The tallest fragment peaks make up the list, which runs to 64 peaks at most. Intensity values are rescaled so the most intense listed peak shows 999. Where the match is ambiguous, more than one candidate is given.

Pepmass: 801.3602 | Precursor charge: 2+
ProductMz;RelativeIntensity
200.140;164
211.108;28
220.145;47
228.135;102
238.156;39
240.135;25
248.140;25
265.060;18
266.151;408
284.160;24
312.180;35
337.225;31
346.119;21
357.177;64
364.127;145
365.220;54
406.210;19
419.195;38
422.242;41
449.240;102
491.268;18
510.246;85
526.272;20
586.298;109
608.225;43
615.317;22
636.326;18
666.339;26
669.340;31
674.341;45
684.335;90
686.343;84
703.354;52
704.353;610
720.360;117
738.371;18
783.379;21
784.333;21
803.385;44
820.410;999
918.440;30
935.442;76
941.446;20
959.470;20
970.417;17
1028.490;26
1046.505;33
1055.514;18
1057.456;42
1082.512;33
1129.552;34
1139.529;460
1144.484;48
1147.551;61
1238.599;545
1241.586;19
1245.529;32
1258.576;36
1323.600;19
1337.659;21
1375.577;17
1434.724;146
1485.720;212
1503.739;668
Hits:
1. S[Phospho]PVVGFDPHHHMR[Label:13C(6)] (near certain, 99%)
Elemental formula: C61[13C]6H99N22O20PS
Theoretical neutral mass: 1600.7066 Da
Share of listed intensity explained: 54%
Bond coverage: 10 of 12
From protein: Transducin-like enhancer protein 4 (TLE4, Q04727)
Organism: Homo sapiens
Observed mass: 1600.706 Da
What each peak is:
m/z 265.060: b2
m/z 266.151: b3-H3PO4
m/z 312.180: y2
m/z 346.119: b3-H2O
m/z 364.127: b3
m/z 365.220: b4-H3PO4
m/z 419.195: int. VGFD
m/z 422.242: b5-H3PO4
m/z 449.240: y3
m/z 586.298: y4
m/z 615.317: int. PVVGFD
m/z 669.340: y11^2
m/z 684.335: b7-H3PO4
m/z 803.385: y6-NH3
m/z 820.410: y6
m/z 918.440: b9-H3PO4
m/z 935.442: y7
m/z 1055.514: b10-H3PO4
m/z 1082.512: y8
m/z 1139.529: y9
m/z 1238.599: y10
m/z 1323.600: b12-H3PO4
m/z 1337.659: y11
m/z 1434.724: y12

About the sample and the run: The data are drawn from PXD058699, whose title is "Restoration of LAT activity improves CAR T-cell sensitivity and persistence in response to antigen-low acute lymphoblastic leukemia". Taxonomy: Homo sapiens. Enzymatic digestion was performed using trypsin. Instrument | Q Exactive HF-X. Fragment m/z values are singly charged equivalents where a charge could be assigned, and as recorded otherwise.